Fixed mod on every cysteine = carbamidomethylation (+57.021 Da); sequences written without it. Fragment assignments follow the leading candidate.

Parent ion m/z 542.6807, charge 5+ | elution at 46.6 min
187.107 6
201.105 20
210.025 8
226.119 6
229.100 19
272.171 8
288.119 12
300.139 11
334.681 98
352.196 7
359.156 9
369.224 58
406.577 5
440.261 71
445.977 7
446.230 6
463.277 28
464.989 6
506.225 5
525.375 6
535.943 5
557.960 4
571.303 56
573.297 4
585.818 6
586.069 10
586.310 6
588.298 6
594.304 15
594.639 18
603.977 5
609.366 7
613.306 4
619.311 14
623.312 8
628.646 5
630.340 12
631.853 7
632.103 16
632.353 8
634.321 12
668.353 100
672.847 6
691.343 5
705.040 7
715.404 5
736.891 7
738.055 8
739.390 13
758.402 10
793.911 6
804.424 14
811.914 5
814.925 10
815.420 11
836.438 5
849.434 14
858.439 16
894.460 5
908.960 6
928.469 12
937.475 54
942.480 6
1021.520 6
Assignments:
y6 668.35
y6 2+ 334.68
y4 440.26
y3 369.22
y5 571.30
b19 2+ 937.48
internal PM-CO 201.11
internal PM 229.10
b17 2+ 858.44
b8 804.42
b17-H2O 2+ 849.43
y7 739.39
b12 2+ 630.34
b3 288.12
b19-H2O 2+ 928.47
internal APM 300.14
b16 2+ M+1 815.42
b16 2+ 814.93
b4 359.16
y2 272.17
y3-NH3 352.20
b18 2+ 908.96
internal GPA 226.12
b21 2+ 1021.52
b7 691.34
y8 836.44
b5 506.23
Peptide matches:
- SAEAFGKIVAERPGTNSTGPAPMAPPR | confident, 99%
Elemental formula: C117H189N35O37S
Monoisotopic mass: 2708.3704 Da
Intensity explained: 69%
Backbone bonds with an ion: 16 of 26
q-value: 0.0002
Protein match: Transcription intermediary factor 1-beta (TRIM28, Q13263)
Protein positions: 401-427
Taxon: Homo sapiens
Observed mass: 2708.367 Da
Residues the ladder does not order: S1-E3, G6-K7, V9-R12, P13-N16, P26-R27

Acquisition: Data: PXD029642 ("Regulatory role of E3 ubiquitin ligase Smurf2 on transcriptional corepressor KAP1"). Organism: Homo sapiens. The study asks how the E3 ubiquitin ligase SMURF2 binds, ubiquitinates and regulates the transcriptional corepressor KAP1. FLAG-KAP1 was co-expressed in HEK293T cells with wild-type SMURF2, catalytically inactive SMURF2 (CG) or an empty MYC vector. FLAG-KAP1 complexes were immunoprecipitated and analysed by mass spectrometry to define the KAP1 interactome and its ubiquitination. Experimental condition: strain: HEK293T; material: cells; genotype: FLAG-KAP1 overexpression. The peptides result from digestion with trypsin. Recorded with HCD fragmentation (instrument: Q Exactive).